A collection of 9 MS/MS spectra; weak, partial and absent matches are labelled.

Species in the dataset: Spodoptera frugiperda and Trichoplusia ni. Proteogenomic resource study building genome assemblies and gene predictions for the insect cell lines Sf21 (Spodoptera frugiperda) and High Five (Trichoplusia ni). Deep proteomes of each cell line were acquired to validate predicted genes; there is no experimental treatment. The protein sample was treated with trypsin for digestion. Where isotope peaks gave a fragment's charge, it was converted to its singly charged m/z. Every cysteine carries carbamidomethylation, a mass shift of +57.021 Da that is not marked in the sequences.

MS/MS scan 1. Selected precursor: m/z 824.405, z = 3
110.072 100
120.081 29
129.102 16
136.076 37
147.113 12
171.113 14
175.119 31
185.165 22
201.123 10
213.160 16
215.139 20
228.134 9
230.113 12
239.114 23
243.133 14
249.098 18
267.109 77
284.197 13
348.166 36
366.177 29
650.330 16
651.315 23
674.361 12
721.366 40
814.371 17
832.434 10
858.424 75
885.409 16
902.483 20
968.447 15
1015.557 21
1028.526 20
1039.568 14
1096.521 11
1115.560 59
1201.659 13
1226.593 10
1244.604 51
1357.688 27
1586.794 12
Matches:
1. HEVIGDYATQIESGIHASSLGMR (firm)
Modifications: none
Theoretical neutral mass: 2470.1911 Da
Matched intensity: 81%
Cleavages seen: 13 of 22
Peak identities:
110.072 → imm(H)
136.076 → imm(Y)
171.113 → int IG
175.119 → y1
185.165 → int VI-CO
201.123 → int SL
213.160 → int VI
215.139 → int IE-CO
230.113 → int TQ
239.114 → a2
243.133 → int IE
249.098 → b2-H2O
267.109 → b2
348.166 → b3-H2O
366.177 → b3
650.330 → y6
651.315 → b6
721.366 → y7
814.371 → b7
858.424 → y8
885.409 → b8
1028.526 → y10
1115.560 → y11
1226.593 → y12-H2O
1244.604 → y12
1357.688 → y13
1586.794 → y15

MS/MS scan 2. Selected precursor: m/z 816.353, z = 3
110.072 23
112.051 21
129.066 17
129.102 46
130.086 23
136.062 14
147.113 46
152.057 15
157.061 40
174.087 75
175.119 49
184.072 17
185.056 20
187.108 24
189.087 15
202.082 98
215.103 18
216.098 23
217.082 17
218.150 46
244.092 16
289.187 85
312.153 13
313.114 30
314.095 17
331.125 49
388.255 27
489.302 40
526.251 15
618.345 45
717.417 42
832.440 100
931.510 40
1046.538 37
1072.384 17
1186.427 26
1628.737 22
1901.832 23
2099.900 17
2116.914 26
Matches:
1. NSENTGSEHDDSQDVDVETVAAK (firm)
Modifications: none
Theoretical neutral mass: 2446.0368 Da
Matched intensity: 85%
Cleavages seen: 15 of 22
Peak identities:
110.072 → imm(H)
129.102 → y1-H2O
130.086 → y1-NH3
147.113 → y1
174.087 → a2
184.072 → b2-H2O
185.056 → b2-NH3
187.108 → int DV-CO
189.087 → int SE-CO
202.082 → b2
215.103 → int DV
216.098 → int NT
217.082 → int SE
218.150 → y2
244.092 → int EN
289.187 → y3
313.114 → b3-H2O
314.095 → b3-NH3
331.125 → b3
388.255 → y4
489.302 → y5
618.345 → y6
717.417 → y7
832.440 → y8
931.510 → y9
1046.538 → y10
1186.427 → b11
1628.737 → y15
1901.832 → y18
2099.900 → y20-NH3
2116.914 → y20

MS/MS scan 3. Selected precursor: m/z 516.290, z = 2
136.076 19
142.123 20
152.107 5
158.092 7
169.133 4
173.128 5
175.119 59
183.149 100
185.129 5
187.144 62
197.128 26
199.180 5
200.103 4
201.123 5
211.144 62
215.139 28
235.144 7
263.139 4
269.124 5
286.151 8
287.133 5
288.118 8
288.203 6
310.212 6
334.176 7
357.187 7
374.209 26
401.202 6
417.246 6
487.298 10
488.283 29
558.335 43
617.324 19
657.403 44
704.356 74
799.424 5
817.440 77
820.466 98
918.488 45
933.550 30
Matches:
1. ITLSEAIER (firm)
Modifications: none
Theoretical neutral mass: 1030.5659 Da
Matched intensity: 49%
Cleavages seen: 7 of 8
Peak identities:
158.092 → y1-NH3
173.128 → int LS-CO
175.119 → y1
185.129 → int AI
187.144 → a2
197.128 → b2-H2O
201.123 → int LS
215.139 → b2
286.151 → y2-H2O
287.133 → y2-NH3
288.118 → int SEA
310.212 → b3-H2O
401.202 → int LSEA
417.246 → y3
488.283 → y4
617.324 → y5
704.356 → y6
799.424 → y7-H2O
817.440 → y7
918.488 → y8

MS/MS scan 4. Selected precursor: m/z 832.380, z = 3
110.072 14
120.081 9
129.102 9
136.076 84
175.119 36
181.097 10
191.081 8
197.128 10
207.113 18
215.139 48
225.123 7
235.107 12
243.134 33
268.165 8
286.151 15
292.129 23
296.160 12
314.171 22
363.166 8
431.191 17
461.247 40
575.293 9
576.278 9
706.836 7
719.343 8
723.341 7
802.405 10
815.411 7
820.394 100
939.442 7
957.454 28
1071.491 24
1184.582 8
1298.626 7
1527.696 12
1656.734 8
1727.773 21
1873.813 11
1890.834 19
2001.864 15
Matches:
1. ELAYQYAEDNNLNHPFDANTR (firm)
Modifications: none
Theoretical neutral mass: 2494.1149 Da
Matched intensity: 87%
Cleavages seen: 16 of 20
Peak identities:
110.072 → imm(H)
120.081 → imm(F)
136.076 → imm(Y)
175.119 → y1
207.113 → int AY-CO
215.139 → a2
225.123 → b2-H2O
235.107 → int AY
243.134 → b2
292.129 → int YQ
296.160 → b3-H2O
314.171 → b3
363.166 → int AYQ
431.191 → int PFDA
461.247 → y4
576.278 → y5
706.836 → y12++
723.341 → y6
820.394 → y7
939.442 → y8-H2O
957.454 → y8
1071.491 → y9
1184.582 → y10
1298.626 → y11
1527.696 → y13
1656.734 → y14
1727.773 → y15
1873.813 → y16-NH3
1890.834 → y16
2001.864 → y17-NH3

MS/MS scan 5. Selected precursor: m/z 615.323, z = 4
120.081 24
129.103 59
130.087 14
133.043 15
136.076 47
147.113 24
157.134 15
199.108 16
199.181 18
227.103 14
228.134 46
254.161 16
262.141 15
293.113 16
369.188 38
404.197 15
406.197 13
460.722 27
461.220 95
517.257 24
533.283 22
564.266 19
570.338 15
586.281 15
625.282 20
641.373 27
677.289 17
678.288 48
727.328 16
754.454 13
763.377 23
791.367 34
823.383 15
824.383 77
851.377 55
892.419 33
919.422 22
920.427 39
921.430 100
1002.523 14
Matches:
1. LNIKPILKPTDSGETPESFEDK (tentative)
Peak identities:
120.081 → imm(F)
129.103 → y1-H2O
130.087 → y1-NH3
147.113 → y1
228.134 → b2
262.141 → y2
625.282 → y5
851.377 → y7

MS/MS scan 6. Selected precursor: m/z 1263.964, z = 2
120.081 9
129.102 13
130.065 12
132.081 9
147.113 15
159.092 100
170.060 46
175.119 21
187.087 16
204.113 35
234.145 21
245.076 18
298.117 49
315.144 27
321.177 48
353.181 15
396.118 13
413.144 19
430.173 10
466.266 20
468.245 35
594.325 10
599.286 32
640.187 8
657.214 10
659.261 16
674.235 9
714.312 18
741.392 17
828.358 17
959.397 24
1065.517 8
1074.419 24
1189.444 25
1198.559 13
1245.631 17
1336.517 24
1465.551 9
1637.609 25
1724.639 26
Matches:
1. WQDEDESGDEFDDMNDMFSSK (firm)
Modifications: none
Theoretical neutral mass: 2525.9111 Da
Matched intensity: 69%
Cleavages seen: 17 of 20
Peak identities:
120.081 → imm(F)
129.102 → y1-H2O
147.113 → y1
159.092 → imm(W)
234.145 → y2
245.076 → int DE
298.117 → b2-NH3
315.144 → b2
321.177 → y3
413.144 → b3-NH3
430.173 → b3
468.245 → y4
599.286 → y5
657.214 → b5-NH3
674.235 → b5
714.312 → y6
828.358 → y7
959.397 → y8
1074.419 → y9
1189.444 → y10
1336.517 → y11
1465.551 → y12
1637.609 → y14
1724.639 → y15

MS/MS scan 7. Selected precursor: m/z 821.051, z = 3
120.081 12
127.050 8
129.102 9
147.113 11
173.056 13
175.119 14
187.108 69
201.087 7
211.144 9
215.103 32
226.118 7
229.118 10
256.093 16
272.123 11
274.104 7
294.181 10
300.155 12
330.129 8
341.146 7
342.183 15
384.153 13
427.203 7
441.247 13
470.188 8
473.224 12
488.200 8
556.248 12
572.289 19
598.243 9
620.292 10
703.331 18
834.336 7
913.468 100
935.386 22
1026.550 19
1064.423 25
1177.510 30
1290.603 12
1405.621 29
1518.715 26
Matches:
1. GDVDGSVEAILDILETYDEHDR (firm)
Modifications: none
Theoretical neutral mass: 2460.1292 Da
Matched intensity: 33%
Cleavages seen: 12 of 21
Peak identities:
173.056 → b2
175.119 → y1
272.123 → b3
300.155 → int VEA
330.129 → int DVD
427.203 → y3
556.248 → y4
834.336 → y6
935.386 → y7
1064.423 → y8
1177.510 → y9
1290.603 → y10
1405.621 → y11
1518.715 → y12

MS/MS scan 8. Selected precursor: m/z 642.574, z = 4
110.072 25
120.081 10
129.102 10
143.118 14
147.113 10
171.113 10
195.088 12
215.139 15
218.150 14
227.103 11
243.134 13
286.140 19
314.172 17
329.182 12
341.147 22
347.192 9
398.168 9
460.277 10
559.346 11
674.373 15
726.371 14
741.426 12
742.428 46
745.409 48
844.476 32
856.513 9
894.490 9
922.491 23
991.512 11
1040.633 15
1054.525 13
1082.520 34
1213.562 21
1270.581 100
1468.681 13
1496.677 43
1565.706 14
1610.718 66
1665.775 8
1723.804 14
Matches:
1. HGFIRDPVCMGPENIVADVLEAK (firm)
Modifications: only the fixed ones
Theoretical neutral mass: 2566.2672 Da
Matched intensity: 86%
Cleavages seen: 16 of 22
Peak identities:
110.072 → imm(H)
120.081 → imm(F)
129.102 → y1-H2O
143.118 → int VA-CO
147.113 → y1
171.113 → int VA
195.088 → b2
215.139 → int LE-CO
218.150 → y2
227.103 → int PE
243.134 → int LE
286.140 → int VAD
314.172 → int LEA
329.182 → y3-H2O
341.147 → int PEN
347.192 → y3
398.168 → int GPEN
460.277 → y4
559.346 → y5
674.373 → y6
726.371 → b6
745.409 → y7
844.476 → y8
894.490 → a8
922.491 → b8
1054.525 → a9
1082.520 → b9
1213.562 → b10
1270.581 → b11
1468.681 → a13
1496.677 → b13
1610.718 → b14
1723.804 → b15

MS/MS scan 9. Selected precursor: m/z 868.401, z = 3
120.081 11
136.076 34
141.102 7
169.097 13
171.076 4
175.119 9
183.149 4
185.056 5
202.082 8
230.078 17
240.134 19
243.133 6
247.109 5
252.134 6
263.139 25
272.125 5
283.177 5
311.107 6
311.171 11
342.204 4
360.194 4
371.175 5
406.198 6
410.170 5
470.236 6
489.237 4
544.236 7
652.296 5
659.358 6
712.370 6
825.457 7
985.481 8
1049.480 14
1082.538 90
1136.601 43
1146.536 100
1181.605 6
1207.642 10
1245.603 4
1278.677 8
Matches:
1. DNSNLYM[Oxidation]VLEYVPGGEM[Oxidation]FSHLR (good)
Modifications: oxidation on M7 and oxidation on M17
Theoretical neutral mass: 2602.1832 Da
Matched intensity: 62%
Cleavages seen: 7 of 21
Peak identities:
120.081 → imm(F)
136.076 → imm(Y)
175.119 → y1
202.082 → a2
230.078 → b2
311.171 → int VPGG
342.204 → int VLE
360.194 → int M[Oxidation]VL
406.198 → int LEY
489.237 → int M[Oxidation]VLE
544.236 → b5
659.358 → y5
985.481 → y9-CH4SO
1049.480 → y9
1082.538 → y10-CH4SO
1146.536 → y10
1181.605 → y11-CH4SO
1245.603 → y11